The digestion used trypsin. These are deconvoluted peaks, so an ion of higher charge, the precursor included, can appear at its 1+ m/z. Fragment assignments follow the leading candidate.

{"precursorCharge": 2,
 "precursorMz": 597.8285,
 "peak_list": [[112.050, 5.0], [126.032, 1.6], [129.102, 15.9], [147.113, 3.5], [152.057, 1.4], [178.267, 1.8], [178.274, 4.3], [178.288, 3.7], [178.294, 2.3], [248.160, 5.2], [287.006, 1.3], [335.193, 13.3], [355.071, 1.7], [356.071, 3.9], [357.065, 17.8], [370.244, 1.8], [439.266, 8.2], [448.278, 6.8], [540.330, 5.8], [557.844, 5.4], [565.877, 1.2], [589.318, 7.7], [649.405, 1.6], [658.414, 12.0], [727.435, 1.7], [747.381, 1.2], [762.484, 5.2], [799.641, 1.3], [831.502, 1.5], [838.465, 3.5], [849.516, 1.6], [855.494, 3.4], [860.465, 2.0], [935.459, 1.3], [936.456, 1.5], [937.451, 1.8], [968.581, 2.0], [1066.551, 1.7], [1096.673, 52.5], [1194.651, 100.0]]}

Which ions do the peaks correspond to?
mz,ion
147.113,y1 +K
248.160,y2 +T
335.193,y3 +S
448.278,y4 +I
658.414,y6 +PI
1066.551,y9 +IQS[Phospho]
370.244,b3 +KIQ
747.381,b6 +S[Phospho]PI
860.465,b7 +I
129.102,y1-H2O
727.435,y7-H3PO4
855.494,y8-H3PO4
935.459,y8-H2O
968.581,y9-H3PO4
439.266,b4-H3PO4
649.405,b6-H3PO4
762.484,b7-H3PO4
849.516,b8-H3PO4
589.318,prec-NH3++
1194.651,prec
936.456,y8-H2O 13C
937.451,y8-H2O 13C2

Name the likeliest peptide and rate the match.
KIQS[Phospho]PIISTK, 99%